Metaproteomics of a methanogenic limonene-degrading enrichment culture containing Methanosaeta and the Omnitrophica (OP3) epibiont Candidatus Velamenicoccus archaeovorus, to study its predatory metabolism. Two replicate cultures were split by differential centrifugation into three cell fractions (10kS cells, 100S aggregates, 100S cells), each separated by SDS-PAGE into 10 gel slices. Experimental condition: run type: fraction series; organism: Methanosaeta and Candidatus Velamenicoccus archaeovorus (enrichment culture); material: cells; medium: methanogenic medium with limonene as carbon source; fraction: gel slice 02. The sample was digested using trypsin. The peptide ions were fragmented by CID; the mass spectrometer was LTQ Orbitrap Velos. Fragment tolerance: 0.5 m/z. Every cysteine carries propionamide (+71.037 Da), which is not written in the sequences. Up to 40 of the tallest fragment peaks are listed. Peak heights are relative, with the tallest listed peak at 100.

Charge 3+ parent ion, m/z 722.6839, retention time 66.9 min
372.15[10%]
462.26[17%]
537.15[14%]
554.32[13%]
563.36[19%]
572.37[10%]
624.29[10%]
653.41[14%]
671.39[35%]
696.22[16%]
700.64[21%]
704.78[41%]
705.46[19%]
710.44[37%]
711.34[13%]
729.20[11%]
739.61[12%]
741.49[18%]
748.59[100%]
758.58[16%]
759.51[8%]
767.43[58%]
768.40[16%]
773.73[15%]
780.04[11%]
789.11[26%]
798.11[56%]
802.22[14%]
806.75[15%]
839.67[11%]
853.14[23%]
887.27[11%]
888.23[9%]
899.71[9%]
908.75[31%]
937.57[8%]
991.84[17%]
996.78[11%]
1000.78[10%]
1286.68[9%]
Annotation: 372.15 = b3, 462.26 = y4, 554.32 = b5-H2O, 563.36 = y5, 572.37 = b5, 653.41 = b6-H2O, 671.39 = b6, 700.64 = b14++, 704.78 = y14++, 710.44 = y6, 711.34 = y6 13C, 729.20 = b15++, 739.61 = y15-H2O++, 748.59 = y15++, 758.58 = b7, 759.51 = b7 13C, 767.43 = y7, 768.40 = y7 13C, 789.11 = y16-H2O++, 798.11 = y16++, 853.14 = b17++, 937.57 = y9, 996.78 = b20++, 1286.68 = b13
Peptide: ELESIVSPAGDMGLGFTSEAR (prob. 99%)
Modified residues: none | Matched intensity: 72% | Bonds covered: 11 of 20 | Neutral mass: 2165.030 Da | Specificity: one end was not made by the enzyme